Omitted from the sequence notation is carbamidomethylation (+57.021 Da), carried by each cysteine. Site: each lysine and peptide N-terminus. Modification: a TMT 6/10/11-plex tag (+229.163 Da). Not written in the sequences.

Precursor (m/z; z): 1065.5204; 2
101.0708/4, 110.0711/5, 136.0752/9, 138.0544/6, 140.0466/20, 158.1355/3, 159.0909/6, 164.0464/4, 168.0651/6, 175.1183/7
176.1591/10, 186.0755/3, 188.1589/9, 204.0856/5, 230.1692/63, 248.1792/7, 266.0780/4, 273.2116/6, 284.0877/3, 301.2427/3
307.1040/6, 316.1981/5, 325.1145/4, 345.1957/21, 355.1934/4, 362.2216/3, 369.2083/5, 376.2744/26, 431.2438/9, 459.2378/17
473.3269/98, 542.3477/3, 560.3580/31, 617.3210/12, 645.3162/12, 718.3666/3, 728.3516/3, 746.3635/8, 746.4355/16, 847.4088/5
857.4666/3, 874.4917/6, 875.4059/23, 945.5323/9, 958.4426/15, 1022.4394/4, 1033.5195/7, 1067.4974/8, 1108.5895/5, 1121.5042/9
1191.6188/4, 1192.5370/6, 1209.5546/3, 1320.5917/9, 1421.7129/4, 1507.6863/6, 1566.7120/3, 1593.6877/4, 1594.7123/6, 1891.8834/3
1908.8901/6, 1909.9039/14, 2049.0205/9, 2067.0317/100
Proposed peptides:
1. DNWTEM[Oxidation]YAQWSPK	near certain, 99%
Formula: C91[13C]8H142N20[15N]2O28S
Calculated monoisotopic mass: 2129.0294 Da
Bonds covered: 12 of 12
Protein match: RRM domain-containing protein (NEMVEDRAFT_v1g113484, A7SCN6)
Measured neutral mass: 2129.026 Da
Peak identities:
ion	m/z
imm Q	101.0708
imm Y	136.0752
imm W	159.0909
intact tag	230.1692
b1	345.1957
y1	376.2744
a2	431.2438
b2	459.2378
y2	473.3269
y3-H2O	542.3477
y3	560.3580
a3	617.3210
b3	645.3162
a4	718.3666
b4-H2O	728.3516
b4	746.3635
y4	746.4355
a5	847.4088
y5-NH3	857.4666
y5	874.4917
b5	875.4059
y6	945.5323
b6-CH4SO	958.4426
b6	1022.4394
precursor-CH4SO(2+)	1033.5195
y7	1108.5895
b7-CH4SO	1121.5042
b8-CH4SO	1192.5370
b9-CH4SO	1320.5917
y10-CH4SO	1421.7129

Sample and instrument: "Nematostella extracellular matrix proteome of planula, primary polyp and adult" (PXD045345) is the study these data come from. Organism(s): Nematostella vectensis. Sample details: material: decellularized mesoglea (extracellular matrix). Digestion: trypsin. The experiment used Q Exactive as its mass spectrometer.